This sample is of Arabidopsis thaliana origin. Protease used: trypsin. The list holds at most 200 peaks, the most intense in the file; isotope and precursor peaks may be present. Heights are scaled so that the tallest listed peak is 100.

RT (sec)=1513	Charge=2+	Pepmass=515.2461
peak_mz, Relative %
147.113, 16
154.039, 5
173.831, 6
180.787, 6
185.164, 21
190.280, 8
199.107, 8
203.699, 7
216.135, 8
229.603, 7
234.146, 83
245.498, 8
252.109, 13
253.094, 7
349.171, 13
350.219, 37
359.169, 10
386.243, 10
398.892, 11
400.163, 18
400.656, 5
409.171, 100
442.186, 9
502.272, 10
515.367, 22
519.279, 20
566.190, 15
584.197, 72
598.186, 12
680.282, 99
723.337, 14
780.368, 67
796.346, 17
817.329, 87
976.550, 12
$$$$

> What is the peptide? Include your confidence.
LVHSEDDSK
Match confidence: 98%
Alternatives: none

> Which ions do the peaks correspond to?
{"147.113": "y1", "185.164": "a2", "216.135": "y2-18", "234.146": "y2", "349.171": "y3", "350.219": "b3", "400.163": "y7-18^2", "400.656": "y7-17^2", "409.171": "y7^2", "442.186": "b8^2", "680.282": "y6", "796.346": "b7", "817.329": "y7"}

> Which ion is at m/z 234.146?
What appears at m/z 234.146 is y2, namely the last 2 residues (SK), charge 1+.

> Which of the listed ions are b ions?
b3, b7 and b8.

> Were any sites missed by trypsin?
None were missed.

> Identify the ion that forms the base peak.
Ion y7^2 is the peak at m/z 409.171: the last 7 residues (HSEDDSK), charge 2+.